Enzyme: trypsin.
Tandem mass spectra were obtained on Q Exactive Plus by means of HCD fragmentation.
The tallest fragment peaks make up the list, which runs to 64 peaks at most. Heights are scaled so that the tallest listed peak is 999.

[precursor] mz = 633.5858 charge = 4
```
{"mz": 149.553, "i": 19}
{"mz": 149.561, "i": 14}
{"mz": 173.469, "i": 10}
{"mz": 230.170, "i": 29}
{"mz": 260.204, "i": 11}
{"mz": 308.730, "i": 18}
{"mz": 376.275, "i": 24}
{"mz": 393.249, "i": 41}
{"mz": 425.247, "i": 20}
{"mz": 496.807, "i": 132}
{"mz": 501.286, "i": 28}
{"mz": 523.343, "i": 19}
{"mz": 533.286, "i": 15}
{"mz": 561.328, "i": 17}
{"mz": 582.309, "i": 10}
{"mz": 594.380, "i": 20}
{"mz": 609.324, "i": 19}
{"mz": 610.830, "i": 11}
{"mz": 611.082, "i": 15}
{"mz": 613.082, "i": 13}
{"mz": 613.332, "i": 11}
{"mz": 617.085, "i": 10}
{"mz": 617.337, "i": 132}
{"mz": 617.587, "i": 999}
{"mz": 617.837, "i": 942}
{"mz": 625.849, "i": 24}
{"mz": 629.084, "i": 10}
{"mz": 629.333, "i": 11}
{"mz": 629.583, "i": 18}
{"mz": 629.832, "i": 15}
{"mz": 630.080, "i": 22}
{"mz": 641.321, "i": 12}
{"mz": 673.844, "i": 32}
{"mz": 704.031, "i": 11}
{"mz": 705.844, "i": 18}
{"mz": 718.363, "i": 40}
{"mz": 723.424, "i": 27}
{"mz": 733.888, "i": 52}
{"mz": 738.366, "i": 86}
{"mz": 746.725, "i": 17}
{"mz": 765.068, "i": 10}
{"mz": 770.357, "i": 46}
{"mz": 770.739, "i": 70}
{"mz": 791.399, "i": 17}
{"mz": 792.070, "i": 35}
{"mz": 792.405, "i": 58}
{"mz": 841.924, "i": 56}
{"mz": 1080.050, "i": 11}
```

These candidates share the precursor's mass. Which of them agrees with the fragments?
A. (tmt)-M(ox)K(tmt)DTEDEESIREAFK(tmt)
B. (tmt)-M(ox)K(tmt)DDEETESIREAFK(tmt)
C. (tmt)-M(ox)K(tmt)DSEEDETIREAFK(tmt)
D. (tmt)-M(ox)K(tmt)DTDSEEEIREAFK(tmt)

Option D: (tmt)-M(ox)K(tmt)DTDSEEEIREAFK(tmt).

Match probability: 0.99
What each peak is: whole tag = 230.170, y1 = 376.275, b3++ = 425.247, y6++ = 496.807, y2 = 523.343, b5++ = 533.286, y7++ = 561.328, y3 = 594.380, y8-NH3++ = 617.337, p-CH4SO++++ = 617.587, p-CH4SO++++ 13C = 617.837, y8++ = 625.849, p-H2O++++ = 629.084, p-NH3++++ = 629.333, p-NH3++++ 13C = 629.583, p-NH3++++ 13C2 = 629.832, p-NH3++++ 13C3 = 630.080, b7++ = 641.321, b8++ = 705.844, y4 = 723.424, y10++ = 733.888, b9++ = 770.357, y11++ = 791.399, y12++ = 841.924